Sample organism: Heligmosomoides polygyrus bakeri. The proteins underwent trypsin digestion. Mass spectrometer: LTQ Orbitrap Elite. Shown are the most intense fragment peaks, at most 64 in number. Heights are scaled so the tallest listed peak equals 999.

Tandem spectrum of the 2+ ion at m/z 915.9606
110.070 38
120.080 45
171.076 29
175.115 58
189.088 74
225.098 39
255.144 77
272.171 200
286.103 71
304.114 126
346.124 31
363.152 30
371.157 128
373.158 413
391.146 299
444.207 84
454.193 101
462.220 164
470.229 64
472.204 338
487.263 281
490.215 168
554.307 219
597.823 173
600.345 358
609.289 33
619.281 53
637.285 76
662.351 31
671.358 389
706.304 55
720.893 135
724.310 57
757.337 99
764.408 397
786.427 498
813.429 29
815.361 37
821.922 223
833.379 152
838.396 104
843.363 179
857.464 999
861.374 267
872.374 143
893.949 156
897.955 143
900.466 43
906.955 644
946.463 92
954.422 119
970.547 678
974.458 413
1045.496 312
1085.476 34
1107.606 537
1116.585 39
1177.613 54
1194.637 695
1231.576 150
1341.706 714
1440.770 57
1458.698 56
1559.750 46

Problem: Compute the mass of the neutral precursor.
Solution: M = (m/z − 1.00728) × 2 = 1829.907 Da.

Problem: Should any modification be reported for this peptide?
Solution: Modifications to report: none.

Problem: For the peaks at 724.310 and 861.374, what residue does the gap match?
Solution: The gap comes to 137.064. The residue that fits is histidine (H), residue mass 137.059.

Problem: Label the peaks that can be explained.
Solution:
y2 +PR: 272.171
y4 +NT: 487.263
y5 +I: 600.345
y6 +W: 786.427
y7 +A: 857.464
y8 +L: 970.547
y9 +H: 1107.606
y9(2+): 554.307
y10 +S: 1194.637
y10(2+): 597.823
y11 +F: 1341.706
y11(2+): 671.358
y12 +V: 1440.770
y12(2+): 720.893
y13(2+) +S: 764.408
y14(2+) +D: 821.922
b2 +ST: 189.088
b3 +D: 304.114
b4 +S: 391.146
b5 +V: 490.215
b6 +F: 637.285
b7 +S: 724.310
b8 +H: 861.374
b9 +L: 974.458
b10 +A: 1045.496
b11 +W: 1231.576
b13 +IN: 1458.698
b14 +T: 1559.750
y2-17: 255.144
y10-17: 1177.613
y11-18(2+): 662.351
b2-18: 171.076
b3-18: 286.103
b5-18: 472.204
b7-18: 706.304
b8-18: 843.363
a4: 363.152
a5: 462.220
a6: 609.289
a8: 833.379
a9: 946.463
p-18(2+): 906.955
internal SH: 225.098
immonium H: 110.070
immonium F: 120.080

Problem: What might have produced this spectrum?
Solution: STDSVFSHLAWINTPR
ID confidence: 99%
Other possibilities: none found

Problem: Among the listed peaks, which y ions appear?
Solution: y2, y4, y5, y6, y7, y8, y9, y10, y11, y12, y13 and y14.

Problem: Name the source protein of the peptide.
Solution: thioredoxin-dependent peroxiredoxin (HPBE_LOCUS24496, A0A183GP77), residues 74 to 89.